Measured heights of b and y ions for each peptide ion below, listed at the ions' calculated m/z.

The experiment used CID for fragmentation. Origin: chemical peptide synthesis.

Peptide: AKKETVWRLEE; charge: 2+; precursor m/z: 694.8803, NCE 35
200.139: 3 (b2)
277.103: 4 (y2)
328.234: 3 (b3)
329.200: 2 (b6++)
390.187: 3 (y3)
416.222: 1 (y6++)
422.240: 4 (b7++)
457.277: 18 (b4)
500.290: 7 (b8++)
531.267: 3 (y8++)
546.288: 26 (y4)
556.832: 26 (b9++)
558.325: 12 (b5)
595.314: 92 (y9++)
621.354: 100 (b10++)
657.393: 32 (b6)
659.362: 33 (y10++)
732.367: 55 (y5)
831.436: 27 (y6)
843.472: 16 (b7)
932.484: 65 (y7)
999.573: 11 (b8)
1061.526: 72 (y8)
1112.657: 11 (b9)
1189.621: 33 (y9)
1241.700: 3 (b10)
1317.716: 1 (y10)

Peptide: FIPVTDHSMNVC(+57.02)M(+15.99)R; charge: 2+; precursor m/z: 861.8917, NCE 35
261.160: 1 (b2)
358.213: 1 (b3)
449.227: 1 (b8++)
457.188: 1 (y7++)
457.281: 1 (b4)
482.185: 2 (y3)
525.718: 1 (y8++)
558.329: 1 (b5)
581.253: 3 (y4)
583.231: 1 (y9++)
621.303: 1 (b11++)
633.755: 4 (y10++)
673.356: 1 (b6)
683.289: 1 (y11++)
695.296: 3 (y5)
731.815: 100 (y12++)
788.357: 2 (y13++)
810.414: 4 (b7)
826.337: 4 (y6)
897.446: 1 (b8)
913.369: 6 (y7)
1028.487: 2 (b9)
1050.428: 8 (y8)
1142.530: 1 (b10)
1165.455: 2 (y9)
1241.598: 2 (b11)
1266.502: 4 (y10)
1365.571: 1 (y11)
1462.624: 4 (y12)
1548.664: 1 (b13)
1575.708: 1 (y13)

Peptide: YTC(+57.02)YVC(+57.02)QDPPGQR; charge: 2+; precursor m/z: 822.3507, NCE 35
265.118: 1 (b2)
303.178: 1 (y2)
335.169: 1 (y6++)
360.199: 1 (y3)
399.199: 1 (y7++)
425.149: 2 (b3)
457.252: 6 (y4)
479.214: 1 (y8++)
528.748: 1 (y9++)
554.305: 100 (y5)
588.212: 3 (b4)
610.280: 2 (y10++)
669.331: 14 (y6)
687.281: 9 (b5)
690.295: 10 (y11++)
740.819: 1 (y12++)
797.390: 5 (y7)
847.311: 3 (b6)
957.421: 28 (y8)
975.370: 7 (b7)
1056.489: 9 (y9)
1090.397: 63 (b8)
1187.450: 1 (b9)
1219.552: 5 (y10)
1284.502: 1 (b10)
1341.524: 1 (b11)
1379.583: 1 (y11)
1469.582: 3 (b12)
1480.631: 1 (y12)

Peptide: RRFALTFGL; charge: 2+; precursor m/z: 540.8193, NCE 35
189.123: 15 (y2)
266.161: 4 (b4++)
313.210: 11 (b2)
322.703: 13 (b5++)
336.192: 15 (y3)
373.227: 24 (b6++)
437.239: 12 (y4)
446.761: 44 (b7++)
460.278: 12 (b3)
462.769: 11 (y8++)
475.272: 88 (b8++)
531.315: 100 (b4)
550.324: 1 (y5)
621.361: 2 (y6)
644.399: 4 (b5)
745.447: 8 (b6)
768.429: 3 (y7)
892.515: 3 (b7)
924.530: 6 (y8)
949.537: 6 (b8)

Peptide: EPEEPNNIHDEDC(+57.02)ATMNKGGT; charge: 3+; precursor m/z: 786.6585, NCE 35
227.103: 1 (b2)
304.147: 1 (y6++)
354.671: 1 (y7++)
356.145: 1 (b3)
362.203: 1 (y4)
390.189: 1 (y8++)
470.205: 1 (y9++)
476.246: 4 (y5)
485.188: 1 (b4)
527.718: 1 (y10++)
530.738: 1 (b9++)
582.241: 1 (b5)
588.252: 1 (b10++)
592.240: 1 (y11++)
607.287: 7 (y6)
649.753: 1 (y12++)
696.284: 1 (b6)
708.334: 12 (y7)
710.287: 3 (b12++)
718.282: 10 (y13++)
774.825: 47 (y14++)
779.372: 2 (y8)
790.302: 1 (b13++)
810.326: 1 (b7)
825.820: 1 (b14++)
831.846: 3 (y15++)
876.344: 1 (b15++)
888.867: 2 (y16++)
937.394: 100 (y17++)
941.865: 1 (b16++)
1001.915: 4 (y18++)
1054.429: 2 (y10)
1060.469: 1 (b9)
1062.933: 1 (b18++)
1066.436: 3 (y19++)
1091.444: 1 (b19++)
1114.963: 1 (y20++)
1119.955: 1 (b20++)
1175.496: 1 (b10)
1183.472: 1 (y11)
1298.499: 1 (y12)
1304.539: 1 (b11)
1419.566: 1 (b12)
1435.558: 1 (y13)
1882.722: 1 (b16)

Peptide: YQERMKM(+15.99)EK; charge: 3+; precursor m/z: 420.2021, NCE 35
147.113: 12 (y1)
212.099: 1 (y3++)
276.147: 2 (y4++)
276.155: 2 (y2)
292.129: 21 (b2)
354.660: 2 (b5++)
419.717: 1 (y6++)
423.191: 1 (y3)
484.239: 100 (y7++)
548.268: 66 (y8++)
551.286: 2 (y4)
556.747: 32 (b8++)
577.273: 2 (b4)
682.326: 5 (y5)
708.313: 1 (b5)
836.408: 1 (b6)
838.427: 1 (y6)
967.470: 1 (y7)

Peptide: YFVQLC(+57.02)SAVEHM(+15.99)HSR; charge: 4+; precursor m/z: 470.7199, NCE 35
175.119: 2 (y1)
200.109: 1 (y3++)
228.440: 6 (y5+++)
262.151: 1 (y2)
271.454: 1 (y6+++)
304.477: 3 (y7+++)
311.139: 17 (b2)
328.156: 5 (y8+++)
342.156: 6 (y5++)
357.166: 13 (y9+++)
399.210: 4 (y3)
406.677: 16 (y6++)
410.207: 19 (b3)
410.510: 19 (y10+++)
448.205: 23 (y11+++)
456.211: 30 (y7++)
490.891: 6 (y12+++)
491.730: 24 (y8++)
523.914: 76 (y13+++)
535.246: 100 (y9++)
538.266: 21 (b4)
540.243: 2 (b13+++)
569.254: 2 (b14+++)
572.936: 11 (y14+++)
615.261: 33 (y10++)
651.350: 13 (b5)
667.814: 2 (b11++)
671.803: 10 (y11++)
683.304: 1 (y5)
735.832: 1 (y12++)
741.331: 1 (b12++)
785.367: 1 (y13++)
811.381: 1 (b6)
812.347: 2 (y6)
898.413: 1 (b7)
969.450: 2 (b8)

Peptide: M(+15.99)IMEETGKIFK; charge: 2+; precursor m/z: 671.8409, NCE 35
261.127: 20 (b2)
294.181: 21 (y2)
347.218: 1 (y6++)
392.167: 30 (b3)
407.265: 15 (y3)
476.261: 2 (y8++)
521.210: 10 (b4)
525.254: 25 (b9++)
535.360: 8 (y4)
541.781: 43 (y9++)
592.382: 21 (y5)
598.323: 10 (y10++)
598.788: 10 (b10++)
650.252: 34 (b5)
693.429: 35 (y6)
751.300: 5 (b6)
808.322: 4 (b7)
822.472: 39 (y7)
936.417: 13 (b8)
951.515: 64 (y8)
1049.501: 26 (b9)
1082.555: 100 (y9)
1195.639: 7 (y10)
1196.569: 22 (b10)

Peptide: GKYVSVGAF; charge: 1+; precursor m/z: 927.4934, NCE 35
294.145: 1 (y3)
349.187: 2 (b3)
393.213: 2 (y4)
448.255: 19 (b4)
480.245: 4 (y5)
535.287: 12 (b5)
579.314: 5 (y6)
634.356: 58 (b6)
691.377: 16 (b7)
742.377: 5 (y7)
762.414: 100 (b8)
870.472: 1 (y8)

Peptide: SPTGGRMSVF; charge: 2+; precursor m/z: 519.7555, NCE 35
166.086: 41 (y1)
185.092: 1 (b2)
265.155: 1 (y2)
286.140: 1 (b3)
320.168: 1 (y5++)
343.161: 1 (b4)
344.166: 2 (b7++)
352.187: 2 (y3)
377.189: 1 (y7++)
387.682: 3 (b8++)
400.183: 1 (b5)
427.713: 100 (y8++)
437.216: 70 (b9++)
476.239: 3 (y9++)
483.227: 21 (y4)
556.284: 1 (b6)
639.328: 11 (y5)
687.324: 1 (b7)
696.350: 3 (y6)
753.371: 16 (y7)
774.356: 1 (b8)
854.419: 80 (y8)
873.425: 13 (b9)

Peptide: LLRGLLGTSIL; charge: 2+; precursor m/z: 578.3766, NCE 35
227.175: 3 (b2)
245.186: 15 (y2)
277.195: 1 (b5++)
332.218: 8 (y3)
362.247: 1 (b7++)
383.277: 16 (b3)
412.771: 4 (b8++)
433.266: 10 (y4)
440.298: 2 (b4)
456.287: 61 (b9++)
465.293: 1 (y9++)
490.287: 89 (y5)
512.829: 100 (b10++)
521.835: 2 (y10++)
553.382: 22 (b5)
603.371: 16 (y6)
666.466: 50 (b6)
716.455: 1 (y7)
723.488: 12 (b7)
773.477: 9 (y8)
824.535: 51 (b8)
911.567: 79 (b9)
929.578: 10 (y9)
1024.651: 19 (b10)
1042.662: 1 (y10)

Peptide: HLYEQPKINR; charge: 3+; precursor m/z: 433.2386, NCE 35
126.079: 1 (b2++)
145.085: 1 (y2++)
175.119: 8 (y1)
251.150: 41 (b2)
272.132: 4 (b4++)
289.162: 7 (y2)
314.200: 26 (y5++)
336.161: 2 (b5++)
378.230: 6 (y6++)
384.687: 3 (b6++)
402.246: 38 (y3)
414.214: 7 (b3)
442.751: 6 (y7++)
448.735: 1 (b7++)
505.277: 1 (b8++)
524.283: 100 (y8++)
530.341: 10 (y4)
543.256: 16 (b4)
562.298: 1 (b9++)
580.825: 66 (y9++)
627.394: 34 (y5)
671.315: 12 (b5)
755.452: 3 (y6)
768.367: 1 (b6)
884.495: 2 (y7)
896.462: 1 (b7)
1047.558: 1 (y8)

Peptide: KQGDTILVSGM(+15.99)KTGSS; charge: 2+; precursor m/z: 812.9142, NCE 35
250.103: 1 (y3)
257.161: 2 (b2)
314.182: 2 (b3)
351.151: 2 (y4)
428.250: 1 (b8++)
429.209: 24 (b4)
435.205: 1 (y9++)
471.766: 1 (b9++)
479.246: 12 (y5)
500.277: 3 (b10++)
530.257: 4 (b5)
548.289: 1 (y11++)
626.281: 9 (y6)
637.842: 4 (b12++)
643.341: 31 (b6)
656.327: 12 (y13++)
683.303: 24 (y7)
684.837: 7 (y14++)
688.366: 33 (b13++)
716.877: 21 (b14++)
748.867: 19 (y15++)
756.425: 38 (b7)
760.393: 26 (b15++)
770.335: 100 (y8)
855.493: 89 (b8)
869.403: 36 (y9)
942.525: 22 (b9)
982.487: 44 (y10)
999.547: 6 (b10)
1095.571: 12 (y11)
1146.582: 11 (b11)
1196.619: 31 (y12)
1274.677: 9 (b12)
1311.646: 2 (y13)
1368.667: 18 (y14)
1375.725: 1 (b13)
1432.746: 3 (b14)
1496.726: 5 (y15)